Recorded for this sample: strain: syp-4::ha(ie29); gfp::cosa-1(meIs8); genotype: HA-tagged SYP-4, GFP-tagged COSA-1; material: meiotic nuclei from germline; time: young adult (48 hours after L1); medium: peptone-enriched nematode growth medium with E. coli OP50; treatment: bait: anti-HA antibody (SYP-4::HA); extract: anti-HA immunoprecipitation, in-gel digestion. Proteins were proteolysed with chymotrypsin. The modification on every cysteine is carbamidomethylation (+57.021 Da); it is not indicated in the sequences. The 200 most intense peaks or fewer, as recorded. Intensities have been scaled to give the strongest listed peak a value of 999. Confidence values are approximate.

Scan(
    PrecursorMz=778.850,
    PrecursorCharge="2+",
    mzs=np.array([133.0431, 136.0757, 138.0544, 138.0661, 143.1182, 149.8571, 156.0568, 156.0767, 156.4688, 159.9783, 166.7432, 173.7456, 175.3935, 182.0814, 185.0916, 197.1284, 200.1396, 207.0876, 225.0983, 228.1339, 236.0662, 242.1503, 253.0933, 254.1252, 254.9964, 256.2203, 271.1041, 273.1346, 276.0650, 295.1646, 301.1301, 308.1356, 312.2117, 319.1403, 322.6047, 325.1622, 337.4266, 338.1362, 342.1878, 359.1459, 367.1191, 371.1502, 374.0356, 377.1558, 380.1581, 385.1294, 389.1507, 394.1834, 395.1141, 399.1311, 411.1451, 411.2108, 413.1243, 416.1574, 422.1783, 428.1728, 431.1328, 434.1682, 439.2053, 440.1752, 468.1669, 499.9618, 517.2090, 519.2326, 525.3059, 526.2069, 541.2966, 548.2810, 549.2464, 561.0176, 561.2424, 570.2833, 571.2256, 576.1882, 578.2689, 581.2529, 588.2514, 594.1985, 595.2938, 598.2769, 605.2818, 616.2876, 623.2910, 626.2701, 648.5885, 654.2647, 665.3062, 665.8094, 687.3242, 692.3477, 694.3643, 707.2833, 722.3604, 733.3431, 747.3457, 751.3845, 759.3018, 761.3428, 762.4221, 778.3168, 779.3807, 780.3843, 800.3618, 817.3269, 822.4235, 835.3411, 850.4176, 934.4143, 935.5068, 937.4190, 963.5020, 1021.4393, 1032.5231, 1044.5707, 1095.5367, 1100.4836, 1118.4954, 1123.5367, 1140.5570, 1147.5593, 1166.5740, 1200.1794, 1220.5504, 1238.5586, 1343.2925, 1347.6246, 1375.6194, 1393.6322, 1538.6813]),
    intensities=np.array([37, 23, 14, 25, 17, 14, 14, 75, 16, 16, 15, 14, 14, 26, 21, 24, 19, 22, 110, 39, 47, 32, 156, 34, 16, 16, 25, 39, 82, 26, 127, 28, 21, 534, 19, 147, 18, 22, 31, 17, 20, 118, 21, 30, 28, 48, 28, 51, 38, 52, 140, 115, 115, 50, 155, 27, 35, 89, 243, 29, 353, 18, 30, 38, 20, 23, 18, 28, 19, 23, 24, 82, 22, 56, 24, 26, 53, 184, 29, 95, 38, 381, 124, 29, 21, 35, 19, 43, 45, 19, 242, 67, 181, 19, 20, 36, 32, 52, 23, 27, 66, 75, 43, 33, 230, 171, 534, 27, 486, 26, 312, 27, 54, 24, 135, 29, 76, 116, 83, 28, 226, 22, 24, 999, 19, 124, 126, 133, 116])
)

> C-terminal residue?
The residue is tyrosine (Y).

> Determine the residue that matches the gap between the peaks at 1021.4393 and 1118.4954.
Gap: 97.0561 | Match: proline (P) | Residue mass: 97.0528

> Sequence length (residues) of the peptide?
14 residues.

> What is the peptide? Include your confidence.
[-17.0265]-QGRNPSVGAICDHY (confidence 0.99)

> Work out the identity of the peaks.
1238.5586,b_12+
319.1403,y_2+
850.4176,b_9+
935.5068,a_10+
963.5020,b_10+
439.2053,b_4+
694.3643,a_7+
822.4235,a_9+
594.1985,y_4+
722.3604,b_7+
835.3411,y_7+
253.0933,int(DH)
422.1783,b_4-NH3+
325.1622,b_3+
1095.5367,a_11+
301.1301,y_2-H2O+
1375.6194,b_13+
623.2910,b_6+
1347.6246,a_13+
1123.5367,b_11+
413.1243,int(CDH)
411.2108,a_4+
225.0983,int(DH-CO)
434.1682,y_3+
276.0650,int(CD)
1118.4954,y_10+
707.2833,y_5+
576.1882,y_4-H2O+
416.1574,y_3-H2O+
228.1339,int(VGA)
519.2326,b_5-NH3+
605.2818,b_6-H2O+
133.0431,C(cam) immonium
817.3269,y_7-H2O+
242.1503,int(GAI)
595.2938,a_6+
1100.4836,y_10-H2O+
308.1356,b_3-NH3+
389.1507,int(ICD)
1021.4393,y_9+
934.4143,y_8+
182.0814,y_1+
1220.5504,b_12-H2O+
136.0757,Y immonium
526.2069,int(ICDH)
185.0916,int(PS)
525.3059,int(PSVGAI)

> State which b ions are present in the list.
b3, b4, b6, b7, b9, b10, b11, b12 and b13.

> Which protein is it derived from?
Peptidase M3A/M3B catalytic domain-containing protein (eelo-2, O62512), residues 741 to 754.

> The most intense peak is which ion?
The m/z 1238.5586 peak is b_12+, meaning the first 12 residues (QGRNPSVGAICD), charge 1+.

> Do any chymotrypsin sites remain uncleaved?
No, none.